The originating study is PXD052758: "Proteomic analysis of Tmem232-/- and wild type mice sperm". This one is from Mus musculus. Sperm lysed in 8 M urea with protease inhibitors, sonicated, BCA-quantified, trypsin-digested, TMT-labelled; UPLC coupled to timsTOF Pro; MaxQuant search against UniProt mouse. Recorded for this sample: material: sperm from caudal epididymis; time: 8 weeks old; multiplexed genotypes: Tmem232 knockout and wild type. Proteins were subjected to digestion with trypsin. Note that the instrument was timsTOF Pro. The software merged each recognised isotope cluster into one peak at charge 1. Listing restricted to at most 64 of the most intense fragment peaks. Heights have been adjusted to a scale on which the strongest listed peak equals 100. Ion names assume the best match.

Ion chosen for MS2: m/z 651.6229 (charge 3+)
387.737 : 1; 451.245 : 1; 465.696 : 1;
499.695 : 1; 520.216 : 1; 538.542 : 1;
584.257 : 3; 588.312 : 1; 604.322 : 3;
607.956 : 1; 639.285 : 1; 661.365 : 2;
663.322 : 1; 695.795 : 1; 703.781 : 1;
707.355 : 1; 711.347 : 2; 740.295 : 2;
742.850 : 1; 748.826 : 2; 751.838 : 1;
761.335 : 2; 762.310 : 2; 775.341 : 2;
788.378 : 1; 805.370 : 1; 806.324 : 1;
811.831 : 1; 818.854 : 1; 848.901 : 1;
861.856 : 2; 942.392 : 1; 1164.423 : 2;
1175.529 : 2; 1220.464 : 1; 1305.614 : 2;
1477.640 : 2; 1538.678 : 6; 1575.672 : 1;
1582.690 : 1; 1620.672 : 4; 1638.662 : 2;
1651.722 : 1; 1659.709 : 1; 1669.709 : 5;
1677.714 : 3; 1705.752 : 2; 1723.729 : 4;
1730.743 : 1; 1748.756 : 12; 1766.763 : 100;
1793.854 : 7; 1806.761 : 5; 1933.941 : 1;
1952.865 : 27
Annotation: no assignments
Candidates: unidentified
Neutral mass: 1951.847 Da